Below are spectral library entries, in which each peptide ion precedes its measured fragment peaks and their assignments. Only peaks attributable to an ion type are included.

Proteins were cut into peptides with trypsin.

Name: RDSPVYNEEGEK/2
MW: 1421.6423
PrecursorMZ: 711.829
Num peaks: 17
102.055 50 E immonium
129.102 58 y1-H2O
130.086 27 y1-NH3
136.075 12 Y immonium
147.113 100 y1
272.134 20 b2
333.176 56 y3
462.220 27 y4
555.286 67 b5
703.323 48 precursor-NH3++
718.356 22 b6
832.392 18 b7
961.438 19 b8
1090.471 20 b9
1147.500 21 b10
1276.538 27 b11
1277.546 27 b11 iso1
Probability: 99%